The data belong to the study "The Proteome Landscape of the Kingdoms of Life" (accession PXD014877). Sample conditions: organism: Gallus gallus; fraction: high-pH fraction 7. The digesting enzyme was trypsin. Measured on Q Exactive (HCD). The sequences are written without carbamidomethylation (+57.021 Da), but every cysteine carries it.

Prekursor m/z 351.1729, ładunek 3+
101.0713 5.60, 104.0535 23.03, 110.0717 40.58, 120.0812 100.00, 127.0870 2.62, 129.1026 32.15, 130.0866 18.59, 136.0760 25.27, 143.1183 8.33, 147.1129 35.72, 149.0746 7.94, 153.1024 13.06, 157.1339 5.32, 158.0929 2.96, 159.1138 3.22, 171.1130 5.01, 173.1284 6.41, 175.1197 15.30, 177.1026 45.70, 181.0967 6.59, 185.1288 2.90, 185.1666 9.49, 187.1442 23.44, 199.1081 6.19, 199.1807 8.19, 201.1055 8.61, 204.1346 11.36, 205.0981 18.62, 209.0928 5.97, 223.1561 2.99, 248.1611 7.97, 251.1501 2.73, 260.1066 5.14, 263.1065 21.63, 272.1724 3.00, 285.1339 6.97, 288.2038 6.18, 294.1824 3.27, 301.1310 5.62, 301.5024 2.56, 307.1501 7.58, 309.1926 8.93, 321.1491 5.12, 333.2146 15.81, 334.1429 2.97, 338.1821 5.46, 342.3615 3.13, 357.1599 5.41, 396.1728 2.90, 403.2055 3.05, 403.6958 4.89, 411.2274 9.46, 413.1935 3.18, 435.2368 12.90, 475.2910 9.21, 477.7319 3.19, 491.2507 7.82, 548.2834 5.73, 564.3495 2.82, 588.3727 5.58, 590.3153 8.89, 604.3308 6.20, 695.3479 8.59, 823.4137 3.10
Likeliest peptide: PMQFHYTK (confidence 0.99)
Modified residues: none
Error: +1.1 ppm
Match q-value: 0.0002
Neutral mass: 1050.497 Da
Peak identities: imm. F 120.0812 | imm. H 110.0717 | y1 147.1129 | y1-18 129.1026 | imm. Y 136.0760 | imm. M 104.0535 | y1-17 130.0866 | y3 411.2274 | a2 201.1055 | y5 695.3479 | y2 248.1611 | internal FH 285.1339 | y4 548.2834 | internal HY 301.1310 | imm. Q 101.0713 | b3 357.1599 | internal MQ 260.1066 | b5(2+) 321.1491 | y6-17(2+) 403.6958 | y7(2+) 477.7319 | internal QFH 413.1935 | y6 823.4137 | y6-18(2+) 403.2055